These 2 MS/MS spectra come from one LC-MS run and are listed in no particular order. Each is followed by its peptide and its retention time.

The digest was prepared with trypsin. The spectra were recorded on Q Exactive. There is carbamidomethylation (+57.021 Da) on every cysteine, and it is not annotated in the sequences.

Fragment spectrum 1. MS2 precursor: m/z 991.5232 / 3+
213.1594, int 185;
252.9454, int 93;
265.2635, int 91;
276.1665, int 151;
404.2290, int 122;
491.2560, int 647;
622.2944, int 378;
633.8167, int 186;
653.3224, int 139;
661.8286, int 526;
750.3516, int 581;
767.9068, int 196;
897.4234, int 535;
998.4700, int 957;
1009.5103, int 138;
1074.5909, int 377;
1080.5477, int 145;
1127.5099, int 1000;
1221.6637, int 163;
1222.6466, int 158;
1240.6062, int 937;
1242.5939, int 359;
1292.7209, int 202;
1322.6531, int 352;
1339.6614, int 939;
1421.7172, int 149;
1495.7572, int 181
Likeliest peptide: VLPISIHGDAAFAGQGVVLETFQMSQTR
Certainty: 99%
Ions assigned: 276.17 = y2 | 404.23 = y3 | 491.26 = y4 | 622.29 = y5 | 750.35 = y6 | 897.42 = y7 | 998.47 = y8 | 1127.51 = y9 | 1240.61 = y10 | 1339.66 = y11 | 1495.76 = y13 | 213.16 = b2 | 1074.59 = b11 | 1221.66 = b12 | 767.91 = b16²⁺ | 1322.65 = y11-NH3 | 661.83 = y11-NH3²⁺ | 1421.72 = y12-NH3
RT: 63.8 min

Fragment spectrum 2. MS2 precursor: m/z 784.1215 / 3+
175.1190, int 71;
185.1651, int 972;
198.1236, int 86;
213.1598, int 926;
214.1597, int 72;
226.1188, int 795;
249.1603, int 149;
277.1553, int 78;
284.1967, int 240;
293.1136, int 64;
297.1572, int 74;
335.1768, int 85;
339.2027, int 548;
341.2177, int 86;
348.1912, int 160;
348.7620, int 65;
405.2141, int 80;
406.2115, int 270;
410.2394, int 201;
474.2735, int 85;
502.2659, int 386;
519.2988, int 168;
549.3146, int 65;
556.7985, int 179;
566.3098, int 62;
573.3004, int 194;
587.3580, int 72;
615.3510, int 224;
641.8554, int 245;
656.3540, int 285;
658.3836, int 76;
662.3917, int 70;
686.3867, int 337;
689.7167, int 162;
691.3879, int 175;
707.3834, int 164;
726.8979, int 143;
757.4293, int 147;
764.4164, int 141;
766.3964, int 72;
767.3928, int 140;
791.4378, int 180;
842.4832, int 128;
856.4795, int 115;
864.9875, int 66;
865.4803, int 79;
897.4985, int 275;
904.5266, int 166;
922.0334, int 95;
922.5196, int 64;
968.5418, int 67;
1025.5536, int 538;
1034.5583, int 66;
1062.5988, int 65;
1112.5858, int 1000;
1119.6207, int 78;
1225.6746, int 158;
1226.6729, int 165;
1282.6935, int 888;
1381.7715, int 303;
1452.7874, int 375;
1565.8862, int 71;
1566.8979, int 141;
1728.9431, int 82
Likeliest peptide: IVAPQLYIAVGISGAIQHLAGMK
Certainty: 99%
Ions assigned: 335.18 = y3 | 406.21 = y4 | 519.30 = y5 | 656.35 = y6 | 897.50 = y8 | 968.54 = y9 | 1025.55 = y10 | 1112.59 = y11 | 556.80 = y11²⁺ | 1225.67 = y12 | 1282.69 = y13 | 641.86 = y13²⁺ | 1381.77 = y14 | 691.39 = y14²⁺ | 1452.79 = y15 | 726.90 = y15²⁺ | 1565.89 = y16 | 1728.94 = y17 | 864.99 = y17²⁺ | 689.72 = y20³⁺ | 213.16 = b2 | 284.20 = b3 | 502.27 = y5-NH3 | 767.39 = y7-NH3 | 856.48 = y17-NH3²⁺ | 185.17 = a2 | 198.12 = int(PQ-CO) | 226.12 = int(PQ) | 249.16 = int(LY-CO) | 277.16 = int(LY) | 297.16 = int(APQ) | 339.20 = int(PQL) | 341.22 = int(IAVG) | 348.19 = int(YIA) | 405.21 = int(QLY) | 410.24 = int(APQL) | 615.35 = int(PQLYI) | 686.39 = int(PQLYIA) | 1226.67 = y12 iso1
RT: 69.5 min